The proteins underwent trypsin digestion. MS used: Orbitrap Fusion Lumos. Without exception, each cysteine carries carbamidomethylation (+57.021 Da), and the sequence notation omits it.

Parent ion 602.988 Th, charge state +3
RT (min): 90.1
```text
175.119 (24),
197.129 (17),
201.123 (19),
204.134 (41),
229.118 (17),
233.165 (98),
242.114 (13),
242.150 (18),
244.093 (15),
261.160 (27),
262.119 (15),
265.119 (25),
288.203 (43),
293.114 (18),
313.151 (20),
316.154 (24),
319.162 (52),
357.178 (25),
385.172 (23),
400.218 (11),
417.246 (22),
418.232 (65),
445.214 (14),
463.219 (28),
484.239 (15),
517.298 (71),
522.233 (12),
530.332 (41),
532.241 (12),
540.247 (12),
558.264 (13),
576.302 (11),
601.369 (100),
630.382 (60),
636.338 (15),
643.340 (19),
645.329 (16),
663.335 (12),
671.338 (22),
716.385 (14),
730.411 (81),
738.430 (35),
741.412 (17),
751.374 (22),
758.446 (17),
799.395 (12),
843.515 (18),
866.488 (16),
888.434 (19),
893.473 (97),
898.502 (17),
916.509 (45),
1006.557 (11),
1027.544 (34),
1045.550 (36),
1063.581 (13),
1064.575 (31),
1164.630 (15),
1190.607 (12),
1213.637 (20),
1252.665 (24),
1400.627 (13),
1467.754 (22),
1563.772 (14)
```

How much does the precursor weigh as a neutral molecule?
Take the m/z, subtract 1.00728, multiply what remains by 3, and you get 1805.942 Da.

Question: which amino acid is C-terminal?
It is lysine (K).

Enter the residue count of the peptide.
The peptide has 17 residues.

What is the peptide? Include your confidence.
FISDISVEGTQLVVDGK (confidence 0.99)

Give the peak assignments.
y2	204.134
y3	319.162
y4	418.232
y5	517.298
y6	630.382
y7	758.446
y9	916.509
y10	1045.550
b2	261.160
b4	463.219
b5	576.302
b6	663.335
y4-H2O	400.218
y7-NH3	741.412
y9-H2O	898.502
y10-H2O	1027.544
y12-H2O	1213.637
b6-H2O	645.329
a2	233.165
Probable second peptide in the scan: AAVPSGASTGIYEALELR (3+, m/z 602.32): y1 175.119, b3 242.150, y2 288.203, y3 417.246, y4 530.332, y5 601.369, y6 730.411, b10 799.395, y7 893.473, y8 1006.557, y9 1063.581, y10 1164.630